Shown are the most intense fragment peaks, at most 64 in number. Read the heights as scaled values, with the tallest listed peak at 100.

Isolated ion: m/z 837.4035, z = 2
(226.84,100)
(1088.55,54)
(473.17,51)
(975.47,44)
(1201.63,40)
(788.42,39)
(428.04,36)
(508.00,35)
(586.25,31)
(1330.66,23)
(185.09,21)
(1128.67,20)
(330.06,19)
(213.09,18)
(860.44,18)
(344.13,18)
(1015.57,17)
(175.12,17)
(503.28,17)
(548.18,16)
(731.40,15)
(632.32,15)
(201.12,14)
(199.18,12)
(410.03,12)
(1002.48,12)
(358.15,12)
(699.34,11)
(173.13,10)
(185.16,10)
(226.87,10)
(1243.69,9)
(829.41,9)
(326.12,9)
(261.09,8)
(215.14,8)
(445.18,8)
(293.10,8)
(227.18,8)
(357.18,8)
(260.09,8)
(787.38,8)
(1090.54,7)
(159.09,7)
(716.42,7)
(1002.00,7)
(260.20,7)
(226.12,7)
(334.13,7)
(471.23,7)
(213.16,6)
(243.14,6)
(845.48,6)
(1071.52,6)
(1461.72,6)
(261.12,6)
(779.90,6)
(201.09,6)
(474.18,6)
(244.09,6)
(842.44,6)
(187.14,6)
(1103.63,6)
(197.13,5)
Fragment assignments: 260.20 y2 +LK, 503.28 y4 +NE, 632.32 y5 +E, 731.40 y6 +V, 860.44 y7 +E, 975.47 y8 +D, 1088.55 y9 +L, 1201.63 y10 +L, 1330.66 y11 +E, 1461.72 y12 +M, 779.90 y13^2+ +P, 213.09 b2 +DP, 344.13 b3 +M, 473.17 b4 +E, 586.25 b5 +L, 699.34 b6 +L, 842.44 y7-18, 1071.52 y9-17, 326.12 b3-18, 185.09 a2, 445.18 a4, 199.18 int(LL-28), 215.14 int(EL-28), 227.18 int(LL), 243.14 int(EL), 244.09 int(EN), 261.09 int(ME), 357.18 int(NEL), 358.15 int(PME)
Peptide call: DPMELLDEVENELK
ID confidence: almost certain, 99%
Mods: none; Formula: C71H116N16O28S; Monoisotopic mass: 1672.7866 Da; Precursor mass error: +3.5 ppm; Matched intensity: 49%; Backbone bonds with an ion: 11 of 13; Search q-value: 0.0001; Protein: Peptide chain release factor 3 (prfC, P0A7I6); Residues: 150-163; Taxon: Escherichia coli; Observed mass: 1672.792 Da; Stretches of unproven order: N11-E12, L13-K14

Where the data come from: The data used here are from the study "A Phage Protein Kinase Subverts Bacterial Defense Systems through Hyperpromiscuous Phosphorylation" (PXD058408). Sample from Escherichia coli. Sample conditions: material: cells. Digest: trypsin. Peptides were fragmented with HCD.